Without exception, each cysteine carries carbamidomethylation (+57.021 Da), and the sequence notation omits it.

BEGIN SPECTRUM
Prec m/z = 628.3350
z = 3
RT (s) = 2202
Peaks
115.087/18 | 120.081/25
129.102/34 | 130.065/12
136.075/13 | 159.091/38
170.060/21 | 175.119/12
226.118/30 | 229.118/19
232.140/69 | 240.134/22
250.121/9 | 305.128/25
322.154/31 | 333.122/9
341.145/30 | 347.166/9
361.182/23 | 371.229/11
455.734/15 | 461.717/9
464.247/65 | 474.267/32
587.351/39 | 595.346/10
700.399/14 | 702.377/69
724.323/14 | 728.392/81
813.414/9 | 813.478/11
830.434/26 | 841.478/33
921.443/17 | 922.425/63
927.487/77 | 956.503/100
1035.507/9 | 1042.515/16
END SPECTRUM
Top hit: IRETEVIDPQDLLEGR
Assignment confidence: confident
Formula: C80H135N23O29
Theoretical neutral mass: 1881.9796 Da
Share of listed intensity explained: 66%
Cleavages seen: 10 of 15
Protein: Syndecan-4 (SDC4, P31431)
Protein positions: 21-36
Order not shown by the fragments: I1-V6
Interpreted peaks:
  175.12 y1
  232.14 y2
  361.18 y3
  474.27 y4
  587.35 y5
  702.38 y6
  830.43 y7
  927.49 y8
  464.25 y8²⁺
  1042.52 y9
  728.39 b6
  841.48 b7
  956.50 b8
  813.41 y7-NH3
  455.73 y8-NH3²⁺
  700.40 a6
  813.48 a7
  226.12 internal PQ
  229.12 internal EV
  341.15 internal DPQ

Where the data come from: Biological source: Homo sapiens. The experiment used HCD for fragmentation.